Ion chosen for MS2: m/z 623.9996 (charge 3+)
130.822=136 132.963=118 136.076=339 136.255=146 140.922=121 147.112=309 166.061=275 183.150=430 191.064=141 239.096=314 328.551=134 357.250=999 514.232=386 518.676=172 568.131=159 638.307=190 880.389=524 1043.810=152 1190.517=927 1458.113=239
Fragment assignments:
- y1 +K, 147.11
- y3 +PL, 357.25
- b1 +[Formyl]-H, 166.06
- b7, 880.39
- b8^2 +F, 514.23
- b9 +Y, 1190.52
- imm(Y), 136.08
Proposed sequence: [Formyl]-HLDDRNTFYLPIPLK - toss-up
Neutral mass: 1868.977 Da

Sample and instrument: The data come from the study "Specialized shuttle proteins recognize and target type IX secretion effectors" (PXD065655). The sample analysed here came from Flavobacterium johnsoniae. Experimental condition: strain: CJ1827 (streptomycin-resistant derivative of ATCC 17061); material: cell lysate; medium: Casitone Yeast Extract (CYE); extract: anti-GFP co-immunoprecipitation after DSSO cross-linking. Protease for the digest: trypsin. The data come from Q Exactive Plus. Peaks come from MaxQuant's processed lists, in which most multiply charged fragments are given as 1+.